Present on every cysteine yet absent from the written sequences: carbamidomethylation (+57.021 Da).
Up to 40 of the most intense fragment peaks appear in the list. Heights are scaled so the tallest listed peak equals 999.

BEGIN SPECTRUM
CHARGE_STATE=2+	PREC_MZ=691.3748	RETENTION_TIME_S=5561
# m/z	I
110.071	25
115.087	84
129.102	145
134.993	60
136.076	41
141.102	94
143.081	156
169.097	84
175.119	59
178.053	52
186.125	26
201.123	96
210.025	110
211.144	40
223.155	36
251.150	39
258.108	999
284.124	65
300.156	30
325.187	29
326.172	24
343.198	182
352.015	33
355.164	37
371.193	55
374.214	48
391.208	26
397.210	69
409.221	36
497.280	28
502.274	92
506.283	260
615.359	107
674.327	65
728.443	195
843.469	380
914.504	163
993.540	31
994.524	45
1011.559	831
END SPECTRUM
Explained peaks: b(3) = 258.11, y(9) = 1011.56, y(7) = 843.47, y(9)++ = 506.28, y(6) = 728.44, a(4) = 343.20, y(8) = 914.50, b(2) = 143.08, y(5) = 615.36, internal PA-CO = 141.10, y(4) = 502.27, internal PA = 169.10, a(2) = 115.09, internal ADLP = 397.21, internal PAN(+0.98) = 284.12, y(1) = 175.12, b(4) = 371.19, y(3) = 374.21, y(9)-NH3 = 994.52, internal LP = 211.14, internal ADL = 300.16, internal DLP = 326.17
Top candidate: AADLPAN(+0.98)LIQAQR (99%)
Mods: deamidation on N7 | Error: -0.8 ppm | Explained intensity: 82% | From protein: 6-phosphogluconate dehydrogenase, decarboxylating (gnd, Q931R3) | Organism: Staphylococcus aureus | Neutral mass: 1380.735 Da

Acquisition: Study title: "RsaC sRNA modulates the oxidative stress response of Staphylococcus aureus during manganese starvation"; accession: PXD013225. In terms of species, the sample is from Staphylococcus aureus. The study examines how the atypical small RNA RsaC of Staphylococcus aureus controls the oxidative stress response, manganese import and nutritional immunity. Label-free proteomics compared cytoplasmic proteins of tested strains grown for 6 h in BHI or in manganese-depleted (chelex-treated) BHI with or without added MnCl2. Experimental condition: material: cytoplasmic proteins; method: label-free nanoLC-MS/MS. Proteolysis was carried out with trypsin.